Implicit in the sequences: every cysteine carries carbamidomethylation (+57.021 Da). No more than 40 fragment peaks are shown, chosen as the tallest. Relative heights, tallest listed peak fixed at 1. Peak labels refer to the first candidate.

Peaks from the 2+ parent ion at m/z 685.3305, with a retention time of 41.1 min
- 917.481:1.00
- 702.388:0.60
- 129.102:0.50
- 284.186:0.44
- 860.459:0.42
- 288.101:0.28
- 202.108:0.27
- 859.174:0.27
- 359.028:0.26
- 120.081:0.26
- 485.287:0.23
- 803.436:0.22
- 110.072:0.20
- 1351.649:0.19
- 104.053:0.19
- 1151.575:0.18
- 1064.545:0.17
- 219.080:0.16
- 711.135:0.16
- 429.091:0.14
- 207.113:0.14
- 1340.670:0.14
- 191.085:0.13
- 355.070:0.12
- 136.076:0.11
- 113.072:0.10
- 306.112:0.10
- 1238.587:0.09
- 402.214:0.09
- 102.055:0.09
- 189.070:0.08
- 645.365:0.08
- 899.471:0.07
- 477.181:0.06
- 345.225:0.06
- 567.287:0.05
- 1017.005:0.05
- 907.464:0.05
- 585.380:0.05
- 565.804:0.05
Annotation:
- 345.225: y3
- 645.365: y7
- 702.388: y8
- 803.436: y9
- 860.459: y10
- 917.481: y11
- 1064.545: y12
- 1151.575: y13
- 219.080: b2
- 306.112: b3
- 899.471: y11-H2O
- 567.287: y13-H2O++
- 288.101: b3-H2O
- 191.085: a2
- 104.053: M immonium
- 120.081: F immonium
Suggested sequence: MSSFGGTGGGSVRIG
Probability correct: 0.99
Formula: C56H92N18O20S
Calculated monoisotopic mass: 1368.6456 Da
Mass error: +0.6 ppm
Share of listed intensity explained: 51%
Bonds covered: 8 of 14
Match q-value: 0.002
Organism: Mus musculus

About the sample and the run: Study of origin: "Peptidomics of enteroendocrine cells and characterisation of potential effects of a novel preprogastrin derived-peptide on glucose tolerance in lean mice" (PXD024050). The biological source of the sample is Mus musculus. The analysis was done without digesting the sample with a protease. Instrument: Q Exactive.